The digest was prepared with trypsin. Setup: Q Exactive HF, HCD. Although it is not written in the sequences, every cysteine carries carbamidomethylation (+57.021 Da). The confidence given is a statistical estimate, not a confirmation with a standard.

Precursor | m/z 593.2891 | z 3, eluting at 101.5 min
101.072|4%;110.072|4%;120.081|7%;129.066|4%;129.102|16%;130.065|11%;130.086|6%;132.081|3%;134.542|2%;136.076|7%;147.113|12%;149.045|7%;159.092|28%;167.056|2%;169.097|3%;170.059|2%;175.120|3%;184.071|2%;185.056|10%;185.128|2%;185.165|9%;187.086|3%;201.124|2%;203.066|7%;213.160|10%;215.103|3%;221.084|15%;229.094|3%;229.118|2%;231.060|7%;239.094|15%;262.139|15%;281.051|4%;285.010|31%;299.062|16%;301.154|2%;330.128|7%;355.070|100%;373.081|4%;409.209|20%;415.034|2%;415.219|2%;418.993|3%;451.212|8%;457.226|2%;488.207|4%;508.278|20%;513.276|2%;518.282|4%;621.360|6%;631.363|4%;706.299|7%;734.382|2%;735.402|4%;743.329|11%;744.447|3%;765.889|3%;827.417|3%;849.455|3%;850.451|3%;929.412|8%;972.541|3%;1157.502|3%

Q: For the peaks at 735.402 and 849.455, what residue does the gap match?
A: gap=114.053; residue=asparagine (N); residue mass=114.043

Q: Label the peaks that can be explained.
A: 120.08: imm. F; 129.10: y1-H2O; 130.09: y1-NH3; 147.11: y1; 159.09: imm. W; 203.07: a2; 231.06: b2; 262.14: y2; 409.21: y3; 488.21: b4; 508.28: y4; 621.36: y5; 735.40: y6; 743.33: b7; 765.89: y13-NH3^2; 849.46: y7; 850.45: y7+i; 929.41: b8; 1157.50: b10

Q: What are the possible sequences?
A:
1) DDTRPTGWNNLVFDK | 99%

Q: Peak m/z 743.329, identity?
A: The signal at m/z 743.329 is annotated b7: the first 7 residues (DDTRPTG), charge 1+.

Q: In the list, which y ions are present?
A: y1, y2, y3, y4, y5, y6 and y7.